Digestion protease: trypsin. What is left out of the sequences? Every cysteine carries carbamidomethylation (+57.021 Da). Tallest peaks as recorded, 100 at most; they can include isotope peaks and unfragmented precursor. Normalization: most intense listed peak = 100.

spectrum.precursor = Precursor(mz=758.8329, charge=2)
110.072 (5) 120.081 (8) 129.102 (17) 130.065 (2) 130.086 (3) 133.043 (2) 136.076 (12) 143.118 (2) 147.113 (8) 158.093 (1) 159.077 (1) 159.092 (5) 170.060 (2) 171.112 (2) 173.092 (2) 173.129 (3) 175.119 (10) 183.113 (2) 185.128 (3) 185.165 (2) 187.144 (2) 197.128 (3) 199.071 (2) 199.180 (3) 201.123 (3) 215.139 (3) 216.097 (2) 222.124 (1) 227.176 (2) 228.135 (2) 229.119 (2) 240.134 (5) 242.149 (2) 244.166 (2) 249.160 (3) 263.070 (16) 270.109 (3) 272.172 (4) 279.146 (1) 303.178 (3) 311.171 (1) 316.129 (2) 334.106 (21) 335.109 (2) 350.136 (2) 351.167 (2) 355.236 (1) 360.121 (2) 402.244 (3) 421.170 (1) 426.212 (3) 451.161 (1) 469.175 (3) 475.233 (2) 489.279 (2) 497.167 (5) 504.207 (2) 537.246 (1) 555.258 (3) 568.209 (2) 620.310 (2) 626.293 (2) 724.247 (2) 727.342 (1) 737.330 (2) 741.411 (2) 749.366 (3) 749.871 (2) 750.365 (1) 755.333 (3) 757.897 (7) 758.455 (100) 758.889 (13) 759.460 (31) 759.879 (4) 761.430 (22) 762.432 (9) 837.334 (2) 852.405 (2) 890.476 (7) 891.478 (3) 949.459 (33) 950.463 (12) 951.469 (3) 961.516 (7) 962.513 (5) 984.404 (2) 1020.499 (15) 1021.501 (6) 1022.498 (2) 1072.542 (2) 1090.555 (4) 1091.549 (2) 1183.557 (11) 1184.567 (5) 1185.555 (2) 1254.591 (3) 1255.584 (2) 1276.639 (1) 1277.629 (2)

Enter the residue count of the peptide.
Number of residues: 14.

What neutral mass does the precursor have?
The m/z less the proton mass (1.00728), all multiplied by 2, is 1515.651 Da.

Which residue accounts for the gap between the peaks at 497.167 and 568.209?
The gap amounts to 71.042; the matching residue is alanine (A) at residue mass 71.037.

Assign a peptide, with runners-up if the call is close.
M[+15.9949]DAYAPTMMSVGAR
Match confidence: 99%
Alternative assignments: none close

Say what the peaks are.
{"949.459": "y9", "334.106": "b3", "263.070": "b2", "1020.499": "y10", "136.076": "immonium Y", "950.463": "y9 iso1", "1183.557": "y11", "175.119": "y1", "1021.501": "y10 iso1", "1184.567": "y11 iso1", "497.167": "b4", "270.109": "b3-CH4SO", "951.469": "y9 iso2", "303.178": "y3", "402.244": "y4", "469.175": "a4", "1254.591": "y12", "199.071": "b2-CH4SO", "475.233": "y9 2+", "335.109": "b3 iso1", "228.135": "int(VGA)", "489.279": "y5", "1255.584": "y12 iso1", "568.209": "b5", "852.405": "y8", "620.310": "y6", "504.207": "b5-CH4SO", "350.136": "int(DAY)", "1022.498": "y10 iso2", "158.093": "y1-NH3", "421.170": "int(DAYA)"}

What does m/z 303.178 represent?
m/z 303.178 is y3: the last 3 residues (GAR), charge 1+.

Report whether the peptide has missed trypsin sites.
No missed sites.

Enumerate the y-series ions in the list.
y1, y3, y4, y5, y6, y8, y9, y10, y11 and y12.

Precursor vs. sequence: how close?
Theoretical m/z 758.8333; mass error -0.5 ppm.